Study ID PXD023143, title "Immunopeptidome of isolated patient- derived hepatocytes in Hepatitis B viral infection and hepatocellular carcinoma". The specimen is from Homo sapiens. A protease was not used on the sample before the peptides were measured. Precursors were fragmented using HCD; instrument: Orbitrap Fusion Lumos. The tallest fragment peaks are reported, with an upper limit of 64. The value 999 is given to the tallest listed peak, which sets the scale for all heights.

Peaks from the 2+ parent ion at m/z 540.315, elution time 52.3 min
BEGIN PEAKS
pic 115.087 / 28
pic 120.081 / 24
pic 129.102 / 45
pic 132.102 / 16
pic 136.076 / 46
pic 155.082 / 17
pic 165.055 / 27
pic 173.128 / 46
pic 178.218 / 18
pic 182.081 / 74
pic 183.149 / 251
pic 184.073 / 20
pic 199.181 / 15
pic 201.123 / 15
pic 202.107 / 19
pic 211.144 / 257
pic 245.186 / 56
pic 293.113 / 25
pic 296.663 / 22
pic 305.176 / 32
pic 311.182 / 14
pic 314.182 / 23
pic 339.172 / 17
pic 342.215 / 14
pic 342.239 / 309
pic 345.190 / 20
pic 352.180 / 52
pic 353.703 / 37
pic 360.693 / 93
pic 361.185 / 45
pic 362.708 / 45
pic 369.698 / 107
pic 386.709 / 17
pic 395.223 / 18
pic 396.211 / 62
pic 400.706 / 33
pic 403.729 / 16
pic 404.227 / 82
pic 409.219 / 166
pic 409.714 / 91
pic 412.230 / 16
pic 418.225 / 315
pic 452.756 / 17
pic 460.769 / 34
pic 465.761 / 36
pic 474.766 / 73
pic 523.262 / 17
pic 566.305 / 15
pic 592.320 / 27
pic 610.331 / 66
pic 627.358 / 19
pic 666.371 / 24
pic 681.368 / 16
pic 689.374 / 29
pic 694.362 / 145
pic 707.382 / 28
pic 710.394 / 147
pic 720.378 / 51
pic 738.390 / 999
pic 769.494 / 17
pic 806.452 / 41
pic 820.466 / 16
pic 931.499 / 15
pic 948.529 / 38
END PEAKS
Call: GPRTPTQPLL
Posterior probability: 0.99
Molecular formula: C48H82N14O14
Share of listed intensity explained: 72%
Bonds covered: 7 of 9
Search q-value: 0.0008
Organism: Homo sapiens
Observed mass: 1078.615 Da
Order not shown by the fragments: G1-P2, P5-T6
What each peak is: 132.102 y1 | 245.186 y2 | 342.239 y3 | 155.082 b2 | 311.182 b3 | 412.230 b4 | 610.331 b6 | 738.390 b7 | 369.698 b7++ | 418.225 b8++ | 948.529 b9 | 474.766 b9++ | 592.320 b6-H2O | 296.663 b6-H2O++ | 720.378 b7-H2O | 360.693 b7-H2O++ | 361.185 b7-NH3++ | 409.219 b8-H2O++ | 409.714 b8-NH3++ | 931.499 b9-NH3 | 465.761 b9-H2O++ | 710.394 a7 | 183.149 PL-CO internal | 211.144 PL internal | 681.368 PRTPTQ internal